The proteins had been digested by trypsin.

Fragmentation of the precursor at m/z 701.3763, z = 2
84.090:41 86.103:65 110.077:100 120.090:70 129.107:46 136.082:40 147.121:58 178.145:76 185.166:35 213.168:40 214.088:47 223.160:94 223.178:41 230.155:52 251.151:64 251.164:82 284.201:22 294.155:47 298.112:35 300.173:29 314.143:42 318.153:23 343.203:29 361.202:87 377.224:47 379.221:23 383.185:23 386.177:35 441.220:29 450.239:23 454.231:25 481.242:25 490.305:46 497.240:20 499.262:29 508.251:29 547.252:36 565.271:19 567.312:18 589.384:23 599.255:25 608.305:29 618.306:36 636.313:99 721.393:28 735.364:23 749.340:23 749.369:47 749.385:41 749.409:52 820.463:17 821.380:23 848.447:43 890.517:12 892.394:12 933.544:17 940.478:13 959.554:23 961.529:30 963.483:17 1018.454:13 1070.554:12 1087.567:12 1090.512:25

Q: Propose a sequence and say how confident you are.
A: HLQADAIVLFM(ox)K
Chance of being right: 0.99
Other candidates: none close

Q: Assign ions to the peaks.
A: {"636.31": "b6", "223.16": "a2", "361.20": "b3-H2O", "251.15": "b2", "749.41": "y6-NH3", "377.22": "y3-CH4SO", "294.16": "y2", "490.31": "y4-CH4SO", "848.45": "b8", "749.39": "b7", "618.31": "b6-H2O", "547.25": "b5-H2O", "961.53": "b9", "441.22": "y3", "721.39": "a7", "379.22": "b3", "450.24": "b4", "959.55": "y9-CH4SO", "284.20": "int(AIV)", "565.27": "b5", "567.31": "y10-H2O++", "820.46": "y7-NH3", "933.54": "a9"}

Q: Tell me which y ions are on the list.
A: y2 and y3.

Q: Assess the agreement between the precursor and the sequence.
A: Theory gives m/z 701.3816; the error is then -7.5 ppm.

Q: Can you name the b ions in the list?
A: b2, b3, b4, b5, b6, b7, b8 and b9.

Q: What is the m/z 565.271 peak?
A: m/z: 565.271 | Ion: b5 | Description: the first 5 residues (HLQAD), charge 1+